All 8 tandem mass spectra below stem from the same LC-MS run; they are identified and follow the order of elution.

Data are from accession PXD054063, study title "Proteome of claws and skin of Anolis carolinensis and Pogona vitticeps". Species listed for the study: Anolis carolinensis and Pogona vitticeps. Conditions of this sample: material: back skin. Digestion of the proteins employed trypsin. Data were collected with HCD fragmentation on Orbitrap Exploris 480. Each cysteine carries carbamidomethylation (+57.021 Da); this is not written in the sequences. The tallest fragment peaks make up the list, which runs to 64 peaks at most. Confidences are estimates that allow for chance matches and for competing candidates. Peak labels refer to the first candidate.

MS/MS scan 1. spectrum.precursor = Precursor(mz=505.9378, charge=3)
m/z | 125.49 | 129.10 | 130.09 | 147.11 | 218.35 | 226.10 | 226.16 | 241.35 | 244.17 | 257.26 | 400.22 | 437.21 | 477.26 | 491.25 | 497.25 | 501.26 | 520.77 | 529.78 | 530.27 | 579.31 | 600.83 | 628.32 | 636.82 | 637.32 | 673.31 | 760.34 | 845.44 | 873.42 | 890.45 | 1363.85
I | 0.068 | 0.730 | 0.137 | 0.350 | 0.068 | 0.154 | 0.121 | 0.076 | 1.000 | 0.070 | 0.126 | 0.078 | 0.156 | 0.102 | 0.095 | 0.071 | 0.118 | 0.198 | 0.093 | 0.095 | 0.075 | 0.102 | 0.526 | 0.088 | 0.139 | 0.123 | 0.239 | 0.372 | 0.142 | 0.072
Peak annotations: 147.11 is y1 | 244.17 is y2 | 673.31 is b5 | 760.34 is b6 | 437.21 is b7(2+) | 501.26 is b8(2+) | 529.78 is b9(2+) | 579.31 is b10(2+) | 636.82 is b11(2+) | 129.10 is y1-H2O | 130.09 is y1-NH3 | 226.16 is y2-H2O | 520.77 is b9-H2O(2+) | 400.22 is int KGVD
Candidate: SHRYESLKGVDPK (confidence 0.99)
Bond coverage: 8 of 12
Taxon: Pogona vitticeps
Measured neutral mass: 1514.792 Da

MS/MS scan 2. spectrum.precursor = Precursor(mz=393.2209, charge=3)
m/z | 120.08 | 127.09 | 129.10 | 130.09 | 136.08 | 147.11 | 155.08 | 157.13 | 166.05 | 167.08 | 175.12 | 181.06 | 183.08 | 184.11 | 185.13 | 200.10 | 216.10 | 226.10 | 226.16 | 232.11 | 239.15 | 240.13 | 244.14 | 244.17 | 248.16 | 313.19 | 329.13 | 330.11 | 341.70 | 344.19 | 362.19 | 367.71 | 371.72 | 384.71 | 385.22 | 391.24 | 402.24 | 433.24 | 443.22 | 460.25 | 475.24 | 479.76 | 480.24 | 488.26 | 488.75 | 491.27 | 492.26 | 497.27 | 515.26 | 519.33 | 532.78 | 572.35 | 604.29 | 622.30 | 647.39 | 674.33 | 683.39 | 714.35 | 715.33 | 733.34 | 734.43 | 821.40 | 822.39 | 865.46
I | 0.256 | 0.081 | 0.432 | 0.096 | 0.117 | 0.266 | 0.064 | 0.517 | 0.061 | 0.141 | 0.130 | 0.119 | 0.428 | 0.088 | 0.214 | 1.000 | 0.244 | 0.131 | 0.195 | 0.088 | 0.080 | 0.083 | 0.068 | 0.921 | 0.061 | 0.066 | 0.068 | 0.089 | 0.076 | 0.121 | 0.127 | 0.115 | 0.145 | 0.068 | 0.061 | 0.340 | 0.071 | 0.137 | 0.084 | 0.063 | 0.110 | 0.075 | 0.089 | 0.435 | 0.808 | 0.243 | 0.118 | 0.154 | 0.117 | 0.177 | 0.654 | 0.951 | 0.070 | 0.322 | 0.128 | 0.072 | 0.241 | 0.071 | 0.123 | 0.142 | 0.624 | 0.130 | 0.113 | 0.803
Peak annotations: 147.11 is y1 | 244.17 is y2 | 391.24 is y3 | 519.33 is y4 | 647.39 is y5 | 734.43 is y6 | 367.71 is y6(2+) | 865.46 is y7 | 433.24 is y7(2+) | 497.27 is y8(2+) | 532.78 is y9(2+) | 185.13 is b2 | 313.19 is b3 | 129.10 is y1-H2O | 130.09 is y1-NH3 | 226.16 is y2-H2O | 488.26 is y8-H2O(2+) | 488.75 is y8-NH3(2+) | 157.13 is a2 | 200.10 is int AQ | 216.10 is int SQ | 344.19 is int SQK | 475.24 is int MSQK | 491.27 is int SQKF | 120.08 is Imm-F
Candidate: IAQMSQKFPK (confidence 0.99)
Bond coverage: 9 of 9
Taxon: Pogona vitticeps
Measured neutral mass: 1176.641 Da

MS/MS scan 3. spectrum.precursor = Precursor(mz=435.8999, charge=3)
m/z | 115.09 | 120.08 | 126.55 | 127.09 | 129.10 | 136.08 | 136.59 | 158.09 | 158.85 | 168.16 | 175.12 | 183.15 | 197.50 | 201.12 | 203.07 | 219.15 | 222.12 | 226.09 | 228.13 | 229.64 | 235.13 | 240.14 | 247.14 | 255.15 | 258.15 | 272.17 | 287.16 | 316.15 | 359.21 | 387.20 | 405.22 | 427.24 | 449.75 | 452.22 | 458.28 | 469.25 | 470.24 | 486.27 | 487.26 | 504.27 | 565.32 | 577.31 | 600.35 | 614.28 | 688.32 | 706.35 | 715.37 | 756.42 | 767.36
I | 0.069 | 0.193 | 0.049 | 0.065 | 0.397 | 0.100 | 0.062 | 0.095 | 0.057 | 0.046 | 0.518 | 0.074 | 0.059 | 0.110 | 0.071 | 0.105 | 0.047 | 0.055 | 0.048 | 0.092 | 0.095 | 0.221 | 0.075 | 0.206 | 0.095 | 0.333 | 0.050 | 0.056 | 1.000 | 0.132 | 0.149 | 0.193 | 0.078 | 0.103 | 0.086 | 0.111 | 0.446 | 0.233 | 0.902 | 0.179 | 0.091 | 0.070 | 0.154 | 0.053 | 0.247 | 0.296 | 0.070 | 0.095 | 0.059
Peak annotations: 175.12 is y1 | 272.17 is y2 | 136.59 is y2(2+) | 359.21 is y3 | 487.26 is y4 | 600.35 is y5 | 715.37 is y6 | 258.15 is b2 | 405.22 is b3 | 706.35 is b6 | 158.09 is y1-NH3 | 255.15 is y2-NH3 | 469.25 is y4-H2O | 470.24 is y4-NH3 | 235.13 is y4-H2O(2+) | 240.14 is b2-H2O | 387.20 is b3-H2O | 486.27 is b4-H2O | 287.16 is b5-H2O(2+) | 203.07 is int SD | 219.15 is int FV-CO | 247.14 is int FV | 316.15 is int SDL | 120.08 is Imm-F
Candidate: EKFVSDLQSPR (confidence 0.99)
Bond coverage: 8 of 10
Taxon: Pogona vitticeps
Measured neutral mass: 1304.678 Da

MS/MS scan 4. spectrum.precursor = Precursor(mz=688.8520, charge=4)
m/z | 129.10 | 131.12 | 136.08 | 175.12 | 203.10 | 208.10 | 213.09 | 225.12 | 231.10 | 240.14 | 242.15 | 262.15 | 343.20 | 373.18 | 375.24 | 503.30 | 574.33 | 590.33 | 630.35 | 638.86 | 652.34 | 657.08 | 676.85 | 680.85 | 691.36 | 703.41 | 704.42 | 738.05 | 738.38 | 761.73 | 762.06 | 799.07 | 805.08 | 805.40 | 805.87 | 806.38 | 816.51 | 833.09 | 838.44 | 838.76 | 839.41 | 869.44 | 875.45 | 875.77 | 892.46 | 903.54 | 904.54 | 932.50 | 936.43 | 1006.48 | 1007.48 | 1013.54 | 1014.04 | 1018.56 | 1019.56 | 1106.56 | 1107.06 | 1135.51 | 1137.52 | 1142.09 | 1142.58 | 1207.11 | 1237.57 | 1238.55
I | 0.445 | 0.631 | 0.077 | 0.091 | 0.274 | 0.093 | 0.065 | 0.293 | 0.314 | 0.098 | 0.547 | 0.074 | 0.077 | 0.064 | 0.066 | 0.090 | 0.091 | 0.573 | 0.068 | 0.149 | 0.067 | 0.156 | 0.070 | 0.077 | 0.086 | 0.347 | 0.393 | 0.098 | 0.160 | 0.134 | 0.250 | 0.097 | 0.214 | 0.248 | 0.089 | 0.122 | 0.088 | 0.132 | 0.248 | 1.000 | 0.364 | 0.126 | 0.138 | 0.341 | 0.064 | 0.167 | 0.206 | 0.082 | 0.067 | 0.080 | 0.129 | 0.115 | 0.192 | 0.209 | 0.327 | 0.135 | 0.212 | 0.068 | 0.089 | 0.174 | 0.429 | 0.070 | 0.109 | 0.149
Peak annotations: 175.12 is y1 | 262.15 is y2 | 375.24 is y3 | 503.30 is y4 | 590.33 is y5 | 703.41 is y6 | 816.51 is y7 | 903.54 is y8 | 1018.56 is y9 | 242.15 is b2 | 343.20 is b3 | 225.12 is b2-NH3 | 373.18 is int DEK | 136.08 is Imm-Y
Candidate: LQTEAGEYSRQVDEKDSLISQLSR (confidence 0.90)
Bond coverage: 11 of 23
Taxon: Pogona vitticeps
Measured neutral mass: 2751.379 Da

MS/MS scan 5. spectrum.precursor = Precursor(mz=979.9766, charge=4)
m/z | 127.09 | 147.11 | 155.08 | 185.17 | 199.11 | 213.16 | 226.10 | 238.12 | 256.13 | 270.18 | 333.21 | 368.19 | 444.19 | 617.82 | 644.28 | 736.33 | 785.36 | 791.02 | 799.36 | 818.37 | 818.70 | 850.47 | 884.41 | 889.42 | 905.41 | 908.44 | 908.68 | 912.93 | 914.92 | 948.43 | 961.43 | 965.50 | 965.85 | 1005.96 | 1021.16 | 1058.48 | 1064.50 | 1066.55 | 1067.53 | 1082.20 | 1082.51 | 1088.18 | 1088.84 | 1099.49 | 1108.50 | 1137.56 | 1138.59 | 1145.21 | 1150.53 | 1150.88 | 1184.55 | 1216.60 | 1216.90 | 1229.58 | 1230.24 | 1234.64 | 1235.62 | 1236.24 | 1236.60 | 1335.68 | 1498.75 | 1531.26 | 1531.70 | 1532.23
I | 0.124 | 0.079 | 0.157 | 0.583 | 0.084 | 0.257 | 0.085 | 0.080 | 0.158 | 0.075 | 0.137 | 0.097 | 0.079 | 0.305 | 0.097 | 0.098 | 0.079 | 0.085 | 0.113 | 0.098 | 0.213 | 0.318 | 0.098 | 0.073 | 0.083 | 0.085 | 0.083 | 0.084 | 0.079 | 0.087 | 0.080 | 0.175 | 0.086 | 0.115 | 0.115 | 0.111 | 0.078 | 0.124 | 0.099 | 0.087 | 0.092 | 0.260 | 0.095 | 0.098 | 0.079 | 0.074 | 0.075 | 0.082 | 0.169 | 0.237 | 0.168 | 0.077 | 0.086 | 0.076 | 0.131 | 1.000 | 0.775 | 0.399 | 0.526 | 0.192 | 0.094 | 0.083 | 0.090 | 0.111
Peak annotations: 147.11 is y1 | 333.21 is y3 | 850.47 is y8 | 965.50 is y9 | 1066.55 is y10 | 1234.64 is y12 | 617.82 is y12(2+) | 1335.68 is y13 | 1498.75 is y14 | 1021.16 is y29(3+) | 213.16 is b2 | 270.18 is b3 | 185.17 is a2 | 238.12 is int GPT-H2O | 256.13 is int GPT
Candidate: VLGPTGMAEPVEVRDNGDGTHTANYTPATDGPYTVSVK (confidence 0.90)
Bond coverage: 11 of 37
Taxon: Pogona vitticeps
Measured neutral mass: 3915.877 Da

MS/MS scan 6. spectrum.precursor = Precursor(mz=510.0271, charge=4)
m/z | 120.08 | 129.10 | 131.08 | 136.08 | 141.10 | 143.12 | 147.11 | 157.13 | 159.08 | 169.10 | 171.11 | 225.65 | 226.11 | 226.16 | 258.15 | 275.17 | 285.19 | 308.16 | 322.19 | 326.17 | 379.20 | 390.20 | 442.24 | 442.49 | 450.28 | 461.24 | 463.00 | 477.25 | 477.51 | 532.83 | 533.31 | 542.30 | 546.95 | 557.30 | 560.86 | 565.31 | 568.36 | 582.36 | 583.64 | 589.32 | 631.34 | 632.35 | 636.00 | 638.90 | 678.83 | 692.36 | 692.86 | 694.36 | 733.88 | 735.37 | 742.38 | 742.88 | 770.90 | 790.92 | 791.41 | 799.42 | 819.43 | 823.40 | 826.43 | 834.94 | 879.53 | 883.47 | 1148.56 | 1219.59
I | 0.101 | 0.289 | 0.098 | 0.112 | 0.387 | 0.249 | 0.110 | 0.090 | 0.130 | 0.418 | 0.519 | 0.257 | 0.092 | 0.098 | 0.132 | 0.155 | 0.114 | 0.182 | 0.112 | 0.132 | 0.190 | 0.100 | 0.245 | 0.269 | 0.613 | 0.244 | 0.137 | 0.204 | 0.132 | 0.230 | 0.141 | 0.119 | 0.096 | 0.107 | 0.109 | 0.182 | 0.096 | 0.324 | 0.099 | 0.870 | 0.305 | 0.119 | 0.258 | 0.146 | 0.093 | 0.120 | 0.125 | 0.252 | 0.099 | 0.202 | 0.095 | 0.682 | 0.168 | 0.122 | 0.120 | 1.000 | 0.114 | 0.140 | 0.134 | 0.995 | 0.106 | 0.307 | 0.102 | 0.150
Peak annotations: 147.11 is y1 | 450.28 is y3 | 225.65 is y3(2+) | 565.31 is y4 | 694.36 is y5 | 823.40 is y6 | 692.36 is y11(2+) | 742.88 is y12(2+) | 799.42 is y13(2+) | 834.94 is y14(2+) | 883.47 is y15(2+) | 589.32 is y15(3+) | 442.24 is y15(4+) | 171.11 is b2 | 129.10 is y1-H2O | 733.88 is y12-H2O(2+) | 826.43 is y14-NH3(2+) | 542.30 is b11-H2O(2+) | 143.12 is a2 | 131.08 is int GT-CO | 141.10 is int PA-CO | 159.08 is int GT | 169.10 is int PA | 120.08 is Imm-F | 442.49 is y15(4+) M+1 | 692.86 is y11(2+) M+1
Candidate: LGTPALTSRGFLEEDFRK (confidence 0.99)
Bond coverage: 11 of 17
Taxon: Pogona vitticeps
Measured neutral mass: 2036.079 Da

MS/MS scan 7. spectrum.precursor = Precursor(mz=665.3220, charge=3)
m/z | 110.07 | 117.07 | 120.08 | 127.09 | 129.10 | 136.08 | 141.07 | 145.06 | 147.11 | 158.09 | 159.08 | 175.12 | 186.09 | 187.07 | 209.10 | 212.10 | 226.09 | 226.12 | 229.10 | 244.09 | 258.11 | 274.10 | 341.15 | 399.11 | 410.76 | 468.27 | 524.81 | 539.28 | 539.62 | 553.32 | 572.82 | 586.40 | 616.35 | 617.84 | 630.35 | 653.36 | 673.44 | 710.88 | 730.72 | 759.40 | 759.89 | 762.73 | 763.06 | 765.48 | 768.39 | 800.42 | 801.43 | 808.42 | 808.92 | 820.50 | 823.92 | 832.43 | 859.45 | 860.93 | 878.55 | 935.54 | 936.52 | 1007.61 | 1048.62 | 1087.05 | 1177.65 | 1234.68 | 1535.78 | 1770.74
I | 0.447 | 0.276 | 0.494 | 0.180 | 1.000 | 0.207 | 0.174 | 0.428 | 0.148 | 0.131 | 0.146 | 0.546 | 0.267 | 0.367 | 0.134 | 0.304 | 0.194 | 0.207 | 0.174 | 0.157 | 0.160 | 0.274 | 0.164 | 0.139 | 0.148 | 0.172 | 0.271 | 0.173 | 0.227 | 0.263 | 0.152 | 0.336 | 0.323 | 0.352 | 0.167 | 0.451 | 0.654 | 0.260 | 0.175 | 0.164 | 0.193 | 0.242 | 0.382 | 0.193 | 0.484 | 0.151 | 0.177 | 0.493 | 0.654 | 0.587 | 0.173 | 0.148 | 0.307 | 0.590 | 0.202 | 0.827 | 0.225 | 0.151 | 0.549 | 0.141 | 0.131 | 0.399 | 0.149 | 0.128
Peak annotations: 175.12 is y1 | 586.40 is y5 | 673.44 is y6 | 820.50 is y7 | 410.76 is y7(2+) | 935.54 is y8 | 468.27 is y8(2+) | 1048.62 is y9 | 524.81 is y9(2+) | 1177.65 is y10 | 1234.68 is y11 | 617.84 is y11(2+) | 653.36 is y12(2+) | 710.88 is y13(2+) | 1535.78 is y14 | 768.39 is y14(2+) | 860.93 is y16(2+) | 145.06 is b2 | 274.10 is b3 | 158.09 is y1-NH3 | 759.89 is y14-NH3(2+) | 117.07 is a2 | 159.08 is int GE-CO | 186.09 is int GQ | 187.07 is int GE | 244.09 is int QD | 258.11 is int AGE | 120.08 is Imm-F
Candidate: SGEGQDDAGELDFSGLLKR (confidence 0.99)
Bond coverage: 13 of 18
Taxon: Pogona vitticeps
Measured neutral mass: 1992.944 Da

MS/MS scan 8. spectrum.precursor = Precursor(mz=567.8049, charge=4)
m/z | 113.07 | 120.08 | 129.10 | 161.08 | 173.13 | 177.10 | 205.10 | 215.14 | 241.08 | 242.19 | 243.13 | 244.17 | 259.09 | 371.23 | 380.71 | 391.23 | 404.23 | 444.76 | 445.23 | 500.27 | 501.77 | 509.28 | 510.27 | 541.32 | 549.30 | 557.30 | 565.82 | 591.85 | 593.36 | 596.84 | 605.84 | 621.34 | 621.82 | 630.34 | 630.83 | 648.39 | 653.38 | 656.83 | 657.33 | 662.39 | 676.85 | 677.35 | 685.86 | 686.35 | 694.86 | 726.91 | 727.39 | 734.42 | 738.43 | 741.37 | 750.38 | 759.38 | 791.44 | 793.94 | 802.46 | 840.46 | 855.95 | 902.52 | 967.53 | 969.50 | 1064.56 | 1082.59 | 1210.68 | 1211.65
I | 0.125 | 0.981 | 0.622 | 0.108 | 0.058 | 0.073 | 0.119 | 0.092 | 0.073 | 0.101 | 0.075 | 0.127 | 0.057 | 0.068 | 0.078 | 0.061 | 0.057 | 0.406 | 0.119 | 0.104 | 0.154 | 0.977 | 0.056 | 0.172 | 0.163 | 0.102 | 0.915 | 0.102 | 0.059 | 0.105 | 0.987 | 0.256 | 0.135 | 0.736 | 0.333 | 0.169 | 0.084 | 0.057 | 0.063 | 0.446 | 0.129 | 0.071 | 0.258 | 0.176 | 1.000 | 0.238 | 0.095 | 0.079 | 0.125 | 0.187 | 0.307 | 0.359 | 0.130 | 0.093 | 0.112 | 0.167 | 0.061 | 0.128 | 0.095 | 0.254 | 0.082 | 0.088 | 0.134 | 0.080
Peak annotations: 244.17 is y2 | 391.23 is y3 | 734.42 is y6 | 1064.56 is y9 | 653.38 is y11(2+) | 738.43 is y13(2+) | 802.46 is y14(2+) | 205.10 is b2 | 129.10 is y1-H2O | 793.94 is y14-NH3(2+) | 759.38 is b14-NH3(2+) | 177.10 is a2 | 120.08 is Imm-F
Candidate: FGMESLQGLKIAQMSQKFPK (confidence 0.90)
Bond coverage: 8 of 19
Taxon: Pogona vitticeps
Measured neutral mass: 2267.190 Da